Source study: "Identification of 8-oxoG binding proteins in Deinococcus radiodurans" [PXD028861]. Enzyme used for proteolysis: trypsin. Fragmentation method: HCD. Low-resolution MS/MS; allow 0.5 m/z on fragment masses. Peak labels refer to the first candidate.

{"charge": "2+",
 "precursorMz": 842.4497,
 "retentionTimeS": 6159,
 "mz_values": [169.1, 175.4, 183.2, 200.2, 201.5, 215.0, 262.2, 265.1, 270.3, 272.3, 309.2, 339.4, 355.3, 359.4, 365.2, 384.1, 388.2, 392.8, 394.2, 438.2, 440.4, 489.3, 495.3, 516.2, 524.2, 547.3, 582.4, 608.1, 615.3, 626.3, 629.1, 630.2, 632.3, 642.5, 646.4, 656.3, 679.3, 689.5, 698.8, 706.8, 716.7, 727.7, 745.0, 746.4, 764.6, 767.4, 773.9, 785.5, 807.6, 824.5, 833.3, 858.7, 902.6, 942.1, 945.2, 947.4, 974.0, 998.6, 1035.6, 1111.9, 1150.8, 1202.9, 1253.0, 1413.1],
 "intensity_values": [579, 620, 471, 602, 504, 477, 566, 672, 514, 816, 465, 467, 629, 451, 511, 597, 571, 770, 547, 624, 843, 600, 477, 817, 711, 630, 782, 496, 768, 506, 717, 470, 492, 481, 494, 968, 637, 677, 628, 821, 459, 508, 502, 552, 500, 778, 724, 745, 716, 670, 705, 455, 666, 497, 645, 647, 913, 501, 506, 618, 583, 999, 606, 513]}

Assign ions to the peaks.
175.4  y1
272.3  b3
547.3  y5
902.6  y8
1202.9  y12
1413.1  y14

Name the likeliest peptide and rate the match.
{"LASPLGTAAELLGGEER": "99%"}

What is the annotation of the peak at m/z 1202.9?
m/z 1202.9 corresponds to y12, i.e. the last 12 residues (GTAAELLGGEER), charge 1+.

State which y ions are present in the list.
y1, y5, y8, y12 and y14.